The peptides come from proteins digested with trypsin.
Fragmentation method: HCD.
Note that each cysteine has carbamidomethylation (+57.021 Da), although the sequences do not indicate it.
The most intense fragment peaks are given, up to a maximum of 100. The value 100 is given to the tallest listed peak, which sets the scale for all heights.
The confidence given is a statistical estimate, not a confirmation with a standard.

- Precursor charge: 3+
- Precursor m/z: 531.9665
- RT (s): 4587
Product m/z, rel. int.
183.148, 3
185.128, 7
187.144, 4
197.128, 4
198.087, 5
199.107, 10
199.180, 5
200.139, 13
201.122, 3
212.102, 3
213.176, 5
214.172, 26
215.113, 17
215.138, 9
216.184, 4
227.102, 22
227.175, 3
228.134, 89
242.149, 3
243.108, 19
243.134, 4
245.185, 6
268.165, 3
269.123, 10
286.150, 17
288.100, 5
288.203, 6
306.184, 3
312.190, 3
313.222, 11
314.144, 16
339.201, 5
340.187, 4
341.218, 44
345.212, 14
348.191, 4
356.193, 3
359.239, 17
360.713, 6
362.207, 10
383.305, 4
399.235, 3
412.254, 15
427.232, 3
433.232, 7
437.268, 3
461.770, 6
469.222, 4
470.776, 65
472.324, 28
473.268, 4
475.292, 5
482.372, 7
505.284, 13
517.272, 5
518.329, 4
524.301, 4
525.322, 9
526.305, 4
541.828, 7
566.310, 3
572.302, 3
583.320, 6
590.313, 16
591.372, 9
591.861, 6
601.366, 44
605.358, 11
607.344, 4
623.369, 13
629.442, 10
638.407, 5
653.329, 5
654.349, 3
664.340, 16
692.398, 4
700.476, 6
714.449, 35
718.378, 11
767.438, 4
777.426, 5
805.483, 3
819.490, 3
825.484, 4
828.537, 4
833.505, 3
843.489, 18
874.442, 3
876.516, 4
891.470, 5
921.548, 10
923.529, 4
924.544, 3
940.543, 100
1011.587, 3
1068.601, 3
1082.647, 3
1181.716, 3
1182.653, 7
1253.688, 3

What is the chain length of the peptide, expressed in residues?
16 amino acid residues.

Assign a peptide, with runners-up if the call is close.
[+43.0058]-ALIAGGGAPEIELALR (prob. 0.99)

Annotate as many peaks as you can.
940.543 → y8
228.134 → b2
470.776 → y8(2+)
601.366 → y5
341.218 → b3
714.449 → y6
472.324 → y4
227.102 → int. PE
243.108 → int. AGGG
843.489 → y7
359.239 → y3
412.254 → b4
200.139 → a2
313.222 → a3
199.107 → int. PE-28
215.138 → int. EI-28
185.128 → int. IA
1182.653 → y12
583.320 → b7
461.770 → y8-18(2+)
288.203 → y2
199.180 → int. LI-28
243.134 → int. EI
825.484 → y7-18
340.187 → int. PEI
654.349 → b8
242.149 → int. IAG
1068.601 → y10
1011.587 → y9
1253.688 → y13
227.175 → int. LI